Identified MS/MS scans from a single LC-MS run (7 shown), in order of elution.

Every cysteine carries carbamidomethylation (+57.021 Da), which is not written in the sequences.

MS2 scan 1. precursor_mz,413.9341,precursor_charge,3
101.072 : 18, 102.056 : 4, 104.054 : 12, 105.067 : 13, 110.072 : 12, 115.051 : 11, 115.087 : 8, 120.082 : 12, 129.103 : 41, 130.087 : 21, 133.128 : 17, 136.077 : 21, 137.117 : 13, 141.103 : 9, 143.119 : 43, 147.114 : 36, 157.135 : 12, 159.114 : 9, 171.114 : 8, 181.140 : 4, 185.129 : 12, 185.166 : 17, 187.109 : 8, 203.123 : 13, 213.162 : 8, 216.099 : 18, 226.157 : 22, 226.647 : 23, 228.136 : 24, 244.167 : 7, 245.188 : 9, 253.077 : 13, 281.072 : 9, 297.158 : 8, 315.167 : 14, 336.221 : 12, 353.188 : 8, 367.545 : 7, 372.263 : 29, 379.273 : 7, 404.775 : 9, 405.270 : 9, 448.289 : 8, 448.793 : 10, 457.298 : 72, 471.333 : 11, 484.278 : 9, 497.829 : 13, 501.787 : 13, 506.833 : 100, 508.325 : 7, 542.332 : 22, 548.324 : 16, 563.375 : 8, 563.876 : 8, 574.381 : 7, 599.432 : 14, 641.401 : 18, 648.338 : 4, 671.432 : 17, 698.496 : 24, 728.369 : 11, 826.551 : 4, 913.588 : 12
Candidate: GGIVSQVKVPKK
Assignment confidence: confident, 99%
Other possibilities: none
Annotated peaks: 506.833 = y_9 2+, 457.298 = y_8 2+, 129.103 = y_1-H2O, 147.114 = y_1, 372.263 = y_3, 228.136 = b_3, 698.496 = y_6, 130.087 = y_1-NH3, 101.072 = Imm-Q, 599.432 = y_5, 315.167 = int(VSQ), 497.829 = y_9-H2O 2+, 913.588 = y_8, 471.333 = y_4, 115.051 = b_2, 405.270 = y_7-NH3 2+, 448.289 = y_8-H2O 2+, 563.876 = y_10 2+ isotope, 563.375 = y_10 2+, 297.158 = int(VSQ-H2O), 826.551 = y_7

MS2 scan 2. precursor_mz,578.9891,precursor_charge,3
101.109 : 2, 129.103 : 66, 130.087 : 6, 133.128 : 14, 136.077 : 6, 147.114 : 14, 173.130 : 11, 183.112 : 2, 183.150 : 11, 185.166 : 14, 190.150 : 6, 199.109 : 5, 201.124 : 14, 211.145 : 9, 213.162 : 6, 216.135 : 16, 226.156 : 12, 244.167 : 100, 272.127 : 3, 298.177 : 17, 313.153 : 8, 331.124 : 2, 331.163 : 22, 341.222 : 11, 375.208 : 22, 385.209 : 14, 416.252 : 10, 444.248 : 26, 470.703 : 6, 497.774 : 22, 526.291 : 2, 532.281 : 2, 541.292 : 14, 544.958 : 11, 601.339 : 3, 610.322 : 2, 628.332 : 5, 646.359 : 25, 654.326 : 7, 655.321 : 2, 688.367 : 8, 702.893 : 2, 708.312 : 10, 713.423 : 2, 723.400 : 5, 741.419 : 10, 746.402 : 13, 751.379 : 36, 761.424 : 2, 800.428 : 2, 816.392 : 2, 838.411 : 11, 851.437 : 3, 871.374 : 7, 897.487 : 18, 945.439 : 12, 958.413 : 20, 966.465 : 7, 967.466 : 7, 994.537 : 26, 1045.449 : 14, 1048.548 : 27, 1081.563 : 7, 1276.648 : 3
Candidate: SKDIPLSPPAQKNDPK
Assignment confidence: confident, 99%
Other possibilities: none
Annotated peaks: 244.167 = y_2, 129.103 = y_1-H2O, 994.537 = y_9, 444.248 = b_4, 646.359 = y_12 2+, 331.163 = b_3, 497.774 = y_9 2+, 897.487 = y_8, 298.177 = int(PLS), 216.135 = b_2, 147.114 = y_1, 201.124 = int(LS), 746.402 = b_14 2+, 226.156 = y_2-H2O, 183.150 = int(IP-CO), 173.130 = int(LS-CO), 741.419 = b_7, 416.252 = a_4, 211.145 = int(IP), 313.153 = b_3-H2O, 654.326 = int(PAQKND), 1081.563 = y_10, 130.087 = y_1-NH3, 723.400 = b_7-H2O, 199.109 = b_2-NH3, 601.339 = y_5, 800.428 = y_7, 713.423 = a_7, 702.893 = y_13 2+, 101.109 = Imm-K, 532.281 = y_10-H2O 2+, 183.112 = int(LS-H2O)

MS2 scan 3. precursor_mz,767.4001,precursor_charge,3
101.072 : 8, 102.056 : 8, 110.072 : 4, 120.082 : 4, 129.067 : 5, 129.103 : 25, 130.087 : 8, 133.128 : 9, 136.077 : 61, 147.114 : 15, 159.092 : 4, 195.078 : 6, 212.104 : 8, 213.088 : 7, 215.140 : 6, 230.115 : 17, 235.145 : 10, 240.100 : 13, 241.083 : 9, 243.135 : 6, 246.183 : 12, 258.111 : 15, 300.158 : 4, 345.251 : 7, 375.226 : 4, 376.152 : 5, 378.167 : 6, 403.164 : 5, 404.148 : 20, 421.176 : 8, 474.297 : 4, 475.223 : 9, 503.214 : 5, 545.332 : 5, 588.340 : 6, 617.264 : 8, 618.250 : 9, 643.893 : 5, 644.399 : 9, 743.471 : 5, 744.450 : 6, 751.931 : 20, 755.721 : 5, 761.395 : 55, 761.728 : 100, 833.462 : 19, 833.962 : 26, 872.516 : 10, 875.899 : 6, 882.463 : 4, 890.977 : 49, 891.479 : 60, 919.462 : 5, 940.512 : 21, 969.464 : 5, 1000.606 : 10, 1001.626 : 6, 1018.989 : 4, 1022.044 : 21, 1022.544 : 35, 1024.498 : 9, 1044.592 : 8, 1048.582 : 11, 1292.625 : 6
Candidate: QEYVDYSESAKKEVVAEVVK
Assignment confidence: confident, 99%
Other possibilities: none
Annotated peaks: 761.728 = prec-NH3 3+, 136.077 = Imm-Y, 891.479 = y_16 2+ isotope, 761.395 = prec-H2O 3+, 890.977 = y_16 2+, 1022.544 = y_18 2+ isotope, 833.962 = y_15 2+ isotope, 129.103 = y_1-H2O, 1022.044 = y_18 2+, 940.512 = y_17 2+, 404.148 = b_3-NH3, 751.931 = y_14 2+, 833.462 = y_15 2+, 230.115 = a_2, 258.111 = b_2, 147.114 = y_1, 240.100 = b_2-H2O, 246.183 = y_2, 872.516 = y_8, 1000.606 = y_9, 644.399 = y_6, 618.250 = b_5-NH3, 241.083 = b_2-NH3, 101.072 = a_1, 421.176 = b_3, 102.056 = Imm-E, 130.087 = y_1-NH3, 617.264 = b_5-H2O, 345.251 = y_3, 378.167 = int(YVD), 545.332 = y_5, 503.214 = b_4-NH3, 969.464 = b_17-H2O 2+, 743.471 = y_7, 403.164 = b_3-H2O, 643.893 = y_12 2+, 300.158 = int(VAE), 474.297 = y_4, 882.463 = y_16-NH3 2+

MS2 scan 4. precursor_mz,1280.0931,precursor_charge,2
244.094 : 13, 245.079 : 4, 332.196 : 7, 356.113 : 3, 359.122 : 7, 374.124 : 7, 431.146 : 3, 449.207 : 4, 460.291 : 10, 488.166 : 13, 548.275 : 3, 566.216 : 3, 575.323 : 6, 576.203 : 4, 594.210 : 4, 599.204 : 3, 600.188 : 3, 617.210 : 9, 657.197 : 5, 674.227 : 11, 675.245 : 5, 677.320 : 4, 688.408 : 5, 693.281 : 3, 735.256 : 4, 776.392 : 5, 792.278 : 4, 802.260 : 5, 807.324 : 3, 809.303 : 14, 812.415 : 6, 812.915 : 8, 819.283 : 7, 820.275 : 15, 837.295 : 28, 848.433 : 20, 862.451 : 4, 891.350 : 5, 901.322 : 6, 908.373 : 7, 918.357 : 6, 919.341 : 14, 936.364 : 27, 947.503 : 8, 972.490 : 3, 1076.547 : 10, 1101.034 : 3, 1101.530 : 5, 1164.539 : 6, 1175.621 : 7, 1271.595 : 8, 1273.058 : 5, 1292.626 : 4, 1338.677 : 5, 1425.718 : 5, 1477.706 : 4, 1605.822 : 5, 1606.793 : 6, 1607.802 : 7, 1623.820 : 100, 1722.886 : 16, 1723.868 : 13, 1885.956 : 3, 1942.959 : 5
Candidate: NEDEEGYVPTSYVEVCLDKNAK
Assignment confidence: confident, 99%
Other possibilities: none
Annotated peaks: 1623.820 = y_14, 837.295 = b_7, 936.364 = b_8, 848.433 = y_7, 1722.886 = y_15, 820.275 = b_7-NH3, 919.341 = b_8-NH3, 809.303 = a_7, 244.094 = b_2, 488.166 = b_4, 674.227 = b_6, 1076.547 = y_9, 460.291 = y_4, 617.210 = b_5, 812.915 = y_14 2+ isotope, 947.503 = y_8, 359.122 = b_3, 819.283 = b_7-H2O, 1607.802 = y_14-NH3 isotope, 1175.621 = y_10, 908.373 = a_8, 332.196 = y_3, 374.124 = int(EDE), 918.357 = b_8-H2O, 1606.793 = y_14-NH3, 812.415 = y_14 2+, 575.323 = y_5, 1942.959 = y_17, 1605.822 = y_14-H2O, 688.408 = y_6, 1338.677 = y_11, 1425.718 = y_12, 657.197 = b_6-NH3, 1101.530 = y_19 2+ isotope, 677.320 = int(PTSYVE), 449.207 = int(EGYV), 245.079 = int(ED), 600.188 = b_5-NH3, 431.146 = int(DEEG), 356.113 = int(EDE-H2O), 599.204 = b_5-H2O, 1101.034 = y_19 2+, 548.275 = int(PTSYV), 1885.956 = y_16

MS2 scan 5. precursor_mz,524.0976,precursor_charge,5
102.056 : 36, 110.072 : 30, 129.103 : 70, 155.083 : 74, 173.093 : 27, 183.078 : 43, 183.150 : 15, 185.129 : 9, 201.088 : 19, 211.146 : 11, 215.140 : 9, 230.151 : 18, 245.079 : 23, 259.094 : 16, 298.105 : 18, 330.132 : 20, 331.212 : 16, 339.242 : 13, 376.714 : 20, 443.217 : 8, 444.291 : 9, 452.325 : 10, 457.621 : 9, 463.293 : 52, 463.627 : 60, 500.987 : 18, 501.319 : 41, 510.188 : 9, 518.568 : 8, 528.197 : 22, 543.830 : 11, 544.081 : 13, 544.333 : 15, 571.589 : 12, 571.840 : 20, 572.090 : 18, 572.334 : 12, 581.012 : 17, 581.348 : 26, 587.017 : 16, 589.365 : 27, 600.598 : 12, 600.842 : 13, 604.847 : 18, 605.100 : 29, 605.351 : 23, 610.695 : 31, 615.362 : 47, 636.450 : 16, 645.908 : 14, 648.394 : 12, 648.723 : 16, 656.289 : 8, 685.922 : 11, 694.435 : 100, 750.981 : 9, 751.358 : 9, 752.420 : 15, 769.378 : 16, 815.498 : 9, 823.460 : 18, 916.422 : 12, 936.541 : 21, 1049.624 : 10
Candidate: EADETKLAEEIPLKILAHNGLVGR
Assignment confidence: confident, 99%
Other possibilities: none
Annotated peaks: 694.435 = y_13 2+, 463.627 = y_13 3+ isotope, 463.293 = y_13 3+, 615.362 = y_6, 183.078 = b_2-H2O, 501.319 = y_5, 102.056 = a_1, 610.695 = y_17 3+, 110.072 = Imm-H, 173.093 = a_2, 589.365 = y_11 2+, 245.079 = int(DE), 528.197 = b_5-H2O, 936.541 = y_9, 330.132 = int(AEE), 376.714 = y_7 2+, 201.088 = b_2, 823.460 = y_8, 500.987 = y_14 3+, 230.151 = int(TK), 298.105 = b_3-H2O, 769.378 = b_7-H2O, 648.723 = y_18 3+ isotope, 587.017 = y_16 3+, 259.094 = int(EE), 331.212 = y_3, 636.450 = int(PLKILA), 183.150 = int(IP-CO), 752.420 = y_7, 645.908 = y_12 2+, 339.242 = int(PLK), 648.394 = y_18 3+, 685.922 = y_13-NH3 2+, 211.146 = int(IP), 1049.624 = y_10, 452.325 = int(IPLK), 750.981 = y_14 2+, 815.498 = y_15 2+, 185.129 = int(LA), 443.217 = int(LAEE), 656.289 = b_6-H2O

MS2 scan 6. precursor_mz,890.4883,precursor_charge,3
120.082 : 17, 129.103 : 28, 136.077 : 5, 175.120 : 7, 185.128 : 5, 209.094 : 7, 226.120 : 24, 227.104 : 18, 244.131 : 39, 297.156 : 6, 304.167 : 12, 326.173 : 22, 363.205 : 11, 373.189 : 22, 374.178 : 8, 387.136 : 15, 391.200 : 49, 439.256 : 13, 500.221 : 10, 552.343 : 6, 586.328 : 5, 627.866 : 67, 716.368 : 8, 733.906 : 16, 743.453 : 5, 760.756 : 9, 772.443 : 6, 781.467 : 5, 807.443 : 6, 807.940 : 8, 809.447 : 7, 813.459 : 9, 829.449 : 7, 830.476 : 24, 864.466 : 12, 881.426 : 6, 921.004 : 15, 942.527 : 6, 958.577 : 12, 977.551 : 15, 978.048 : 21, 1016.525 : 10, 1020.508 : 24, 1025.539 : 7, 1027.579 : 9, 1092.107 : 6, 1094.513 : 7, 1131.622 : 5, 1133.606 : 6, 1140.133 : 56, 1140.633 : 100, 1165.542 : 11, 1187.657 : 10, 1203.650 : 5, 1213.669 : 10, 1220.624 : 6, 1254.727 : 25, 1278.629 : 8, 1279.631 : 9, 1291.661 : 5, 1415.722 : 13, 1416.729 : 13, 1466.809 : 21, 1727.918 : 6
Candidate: DKFPEVIINFPDPAQKSDIVQLR
Assignment confidence: confident, 99%
Other possibilities: none
Annotated peaks: 1140.633 = y_10-NH3, 627.866 = y_11 2+, 1140.133 = y_20 2+, 391.200 = b_3, 244.131 = b_2, 1254.727 = y_11, 830.476 = y_7, 226.120 = b_2-H2O, 373.189 = b_3-H2O, 326.173 = int(PEV), 1466.809 = y_13, 978.048 = y_17 2+ isotope, 227.104 = b_2-NH3, 120.082 = Imm-F, 733.906 = y_13 2+, 977.551 = y_17 2+, 921.004 = y_16 2+, 1415.722 = b_12, 1416.729 = b_12 isotope, 439.256 = int(PEVI), 958.577 = y_8, 864.466 = y_15 2+, 363.205 = a_3, 1213.669 = y_21 2+, 813.459 = y_7-NH3, 716.368 = b_6, 374.178 = b_3-NH3, 807.940 = y_14 2+ isotope, 829.449 = b_7, 809.447 = y_21 3+, 175.120 = y_1, 942.527 = b_8, 807.443 = y_14 2+, 297.156 = int(PAQ), 1727.918 = y_15, 552.343 = int(PEVII), 743.453 = y_6, 1131.622 = y_20-NH3 2+, 1203.650 = b_10

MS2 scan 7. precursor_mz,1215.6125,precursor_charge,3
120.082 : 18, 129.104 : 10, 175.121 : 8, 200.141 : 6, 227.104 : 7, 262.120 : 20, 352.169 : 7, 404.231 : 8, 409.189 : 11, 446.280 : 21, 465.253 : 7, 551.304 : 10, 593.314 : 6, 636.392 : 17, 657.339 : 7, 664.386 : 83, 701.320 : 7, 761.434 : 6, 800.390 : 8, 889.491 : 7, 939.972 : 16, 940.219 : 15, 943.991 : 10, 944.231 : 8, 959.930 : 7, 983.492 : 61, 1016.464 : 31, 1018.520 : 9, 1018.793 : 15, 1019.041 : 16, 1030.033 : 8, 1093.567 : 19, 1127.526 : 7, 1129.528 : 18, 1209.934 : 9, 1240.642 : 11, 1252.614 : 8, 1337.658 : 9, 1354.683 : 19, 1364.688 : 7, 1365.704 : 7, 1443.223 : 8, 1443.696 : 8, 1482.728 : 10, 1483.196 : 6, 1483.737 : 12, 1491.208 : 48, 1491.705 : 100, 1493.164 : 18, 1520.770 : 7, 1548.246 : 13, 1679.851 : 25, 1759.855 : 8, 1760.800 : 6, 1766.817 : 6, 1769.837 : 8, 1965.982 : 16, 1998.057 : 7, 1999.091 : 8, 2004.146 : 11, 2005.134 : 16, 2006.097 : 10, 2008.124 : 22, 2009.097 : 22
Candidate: KAGFFLPPDEYVVTDPEQEKNFGFSLQDALSR
Assignment confidence: probable, 90%
Other possibilities: none
Annotated peaks: 1491.705 = y_26 2+ isotope, 664.386 = b_6, 983.492 = y_17 2+, 1491.208 = y_26 2+, 1679.851 = b_15, 446.280 = y_4, 262.120 = int(NF), 1093.567 = y_10, 1354.683 = y_12, 120.082 = Imm-F, 636.392 = a_6, 1965.982 = y_17, 1240.642 = y_11, 551.304 = b_5, 1482.728 = y_26-NH3 2+, 1337.658 = y_12-NH3, 1209.934 = prec-NH3 3+, 1018.520 = y_9-H2O, 175.121 = y_1, 404.231 = b_4, 1759.855 = b_16-NH3, 889.491 = y_8, 352.169 = int(GFF), 701.320 = int(PPDEYV), 227.104 = int(PE), 465.253 = int(GFFL), 1364.688 = b_12, 200.141 = b_2, 761.434 = b_7

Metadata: Taxon: Homo sapiens. The sample: extract: whole proteome; method: triplex SILAC (light/medium/heavy), basic reversed-phase fractionation, Q Exactive; silac mix: light DMSO, medium lenalidomide 1 uM, heavy lenalidomide 10 uM; fraction: 18. Proteins were subjected to digestion with trypsin. How were the ions fragmented? By HCD.